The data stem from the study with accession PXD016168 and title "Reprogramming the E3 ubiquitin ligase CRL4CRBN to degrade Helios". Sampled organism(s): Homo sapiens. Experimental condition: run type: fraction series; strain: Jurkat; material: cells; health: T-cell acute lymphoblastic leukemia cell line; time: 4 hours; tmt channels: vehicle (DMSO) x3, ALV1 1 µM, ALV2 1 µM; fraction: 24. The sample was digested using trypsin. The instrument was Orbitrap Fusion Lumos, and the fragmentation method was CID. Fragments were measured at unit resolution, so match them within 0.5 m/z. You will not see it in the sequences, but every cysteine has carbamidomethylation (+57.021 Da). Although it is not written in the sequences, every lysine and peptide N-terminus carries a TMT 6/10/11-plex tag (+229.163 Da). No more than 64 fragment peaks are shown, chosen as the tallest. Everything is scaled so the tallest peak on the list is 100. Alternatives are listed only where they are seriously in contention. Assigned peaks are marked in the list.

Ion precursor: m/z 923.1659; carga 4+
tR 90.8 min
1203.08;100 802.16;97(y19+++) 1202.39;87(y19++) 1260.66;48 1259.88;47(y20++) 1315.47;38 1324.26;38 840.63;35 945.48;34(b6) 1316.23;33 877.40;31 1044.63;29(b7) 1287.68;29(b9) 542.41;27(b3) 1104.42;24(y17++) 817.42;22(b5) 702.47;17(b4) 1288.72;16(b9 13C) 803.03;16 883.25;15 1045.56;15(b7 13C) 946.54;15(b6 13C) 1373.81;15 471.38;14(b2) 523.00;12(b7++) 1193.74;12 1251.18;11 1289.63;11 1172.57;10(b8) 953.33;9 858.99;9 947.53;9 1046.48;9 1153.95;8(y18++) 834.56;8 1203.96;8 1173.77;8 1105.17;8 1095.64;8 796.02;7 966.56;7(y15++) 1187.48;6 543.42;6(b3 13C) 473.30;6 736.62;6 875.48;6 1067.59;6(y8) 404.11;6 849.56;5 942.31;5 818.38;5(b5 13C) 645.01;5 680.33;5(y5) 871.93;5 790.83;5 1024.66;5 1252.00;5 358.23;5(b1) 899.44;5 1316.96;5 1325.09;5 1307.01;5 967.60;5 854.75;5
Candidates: {"QLACDQVQDPVCDTDHMEHNNLCTLYQR": "99%"}
Mods: only the fixed ones
Calculated monoisotopic mass: 3688.6330 Da
Matched intensity: 48%
Bonds covered: 14 of 27
Protein match: Reversion-inducing cysteine-rich protein with Kazal motifs (RECK, O95980)
Organism: Homo sapiens
Measured neutral mass: 3688.634 Da